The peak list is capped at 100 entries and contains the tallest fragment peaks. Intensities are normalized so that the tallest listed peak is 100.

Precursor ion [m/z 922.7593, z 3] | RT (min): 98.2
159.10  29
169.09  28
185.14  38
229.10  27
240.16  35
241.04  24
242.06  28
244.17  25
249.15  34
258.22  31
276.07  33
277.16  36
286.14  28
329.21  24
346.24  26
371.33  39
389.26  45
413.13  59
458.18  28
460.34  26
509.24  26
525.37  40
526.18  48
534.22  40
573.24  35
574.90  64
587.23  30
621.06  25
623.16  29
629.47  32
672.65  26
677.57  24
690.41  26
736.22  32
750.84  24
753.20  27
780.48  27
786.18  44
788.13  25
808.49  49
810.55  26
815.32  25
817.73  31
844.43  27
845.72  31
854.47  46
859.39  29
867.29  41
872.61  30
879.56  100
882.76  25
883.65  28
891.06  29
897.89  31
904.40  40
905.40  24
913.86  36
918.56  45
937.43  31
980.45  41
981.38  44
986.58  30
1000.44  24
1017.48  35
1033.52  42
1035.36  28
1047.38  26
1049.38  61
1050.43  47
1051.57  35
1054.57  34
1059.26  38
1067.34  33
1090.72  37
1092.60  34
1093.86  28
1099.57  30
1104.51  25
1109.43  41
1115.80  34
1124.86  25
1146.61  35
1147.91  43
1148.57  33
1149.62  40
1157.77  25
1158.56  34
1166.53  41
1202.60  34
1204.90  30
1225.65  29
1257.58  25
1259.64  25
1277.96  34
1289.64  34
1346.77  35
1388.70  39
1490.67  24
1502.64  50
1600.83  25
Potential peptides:
1. MPC[Carbamidomethyl]AEDYLSVVLNQLC[Glutathione]VLHEK - 0.85
2. something else - 0.15
PTMs: carbamidomethylation on C3 and glutathionylation on C16 | Chemical formula: C117H188N30O39S4 | Precursor mass error: +1.0 ppm | Explained intensity: 17% | Measured neutral mass: 2765.256 Da
Assigned peaks: y2 (276.07); y3 (413.13); y6 (1033.52); y7 (1146.61); y9 (1388.70); y11 (1600.83); b2 (229.10); b3 (389.26); b4 (460.34); b8 (980.45); b10 (1166.53); y4-NH3 (509.24); y8-NH3 (1257.58); b10-H2O++ (574.90); b7 or b15++ (867.29)

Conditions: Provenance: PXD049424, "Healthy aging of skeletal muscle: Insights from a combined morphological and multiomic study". The specimen is from Homo sapiens. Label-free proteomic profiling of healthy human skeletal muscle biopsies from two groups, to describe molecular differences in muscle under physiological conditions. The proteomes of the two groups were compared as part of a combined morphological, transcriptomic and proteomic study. Enzyme: trypsin. The instrument was Orbitrap Fusion Lumos, and the fragmentation method was HCD. Fragment m/z values are accurate only to about 0.5.